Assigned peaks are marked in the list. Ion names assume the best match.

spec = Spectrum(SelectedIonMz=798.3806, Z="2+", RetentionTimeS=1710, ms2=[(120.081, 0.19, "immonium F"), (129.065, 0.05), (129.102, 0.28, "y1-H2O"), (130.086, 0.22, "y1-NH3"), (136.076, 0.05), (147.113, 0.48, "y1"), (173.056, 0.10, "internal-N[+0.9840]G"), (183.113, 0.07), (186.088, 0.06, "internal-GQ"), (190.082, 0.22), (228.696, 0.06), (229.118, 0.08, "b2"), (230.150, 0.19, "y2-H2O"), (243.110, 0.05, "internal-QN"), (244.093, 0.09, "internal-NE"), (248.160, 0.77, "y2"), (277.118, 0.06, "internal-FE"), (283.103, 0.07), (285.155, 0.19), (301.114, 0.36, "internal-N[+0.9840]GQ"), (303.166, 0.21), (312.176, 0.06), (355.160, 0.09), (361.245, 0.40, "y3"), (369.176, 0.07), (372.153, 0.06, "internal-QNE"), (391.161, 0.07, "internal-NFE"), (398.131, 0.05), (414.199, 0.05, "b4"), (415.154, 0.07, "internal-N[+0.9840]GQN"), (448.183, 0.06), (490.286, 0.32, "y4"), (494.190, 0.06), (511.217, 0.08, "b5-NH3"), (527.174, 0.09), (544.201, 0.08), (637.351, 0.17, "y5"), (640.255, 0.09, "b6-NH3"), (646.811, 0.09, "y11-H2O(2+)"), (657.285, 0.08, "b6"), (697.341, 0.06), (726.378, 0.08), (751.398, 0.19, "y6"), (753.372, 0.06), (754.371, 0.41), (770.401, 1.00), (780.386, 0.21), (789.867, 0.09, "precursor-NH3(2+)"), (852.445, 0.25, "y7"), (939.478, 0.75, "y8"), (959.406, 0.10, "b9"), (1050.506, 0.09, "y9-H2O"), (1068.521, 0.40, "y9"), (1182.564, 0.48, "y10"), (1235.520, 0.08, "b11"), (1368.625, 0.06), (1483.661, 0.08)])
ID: LN[+0.9840]GQNESTNFELTK
Conf.: 0.90
Could also be: LNGQ[+0.9840]NESTNFELTK (0.05)
Too few site-determining ions to place the modification firmly.
Mods: deamidation on N2
Molecular formula: C67H106N18O27
Monoisotopic mass: 1594.7475 Da
Intensity explained: 66%
Protein: Cell division coordinator CpoB (ybgF, A0A0H3CBB8)
Protein's organism: Caulobacter vibrioides
Precursor neutral mass: 1594.747 Da
Order taken from the database: L1-N2, G3-Q4

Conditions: The analysed material came from Caulobacter vibrioides. Experimental condition: strain: NA1000 derivative; material: cells; extract: anti-FLAG co-immunoprecipitation after formaldehyde crosslinking. The enzyme used for digestion was trypsin. Acquisition details: instrument Q Exactive Plus, fragmentation HCD.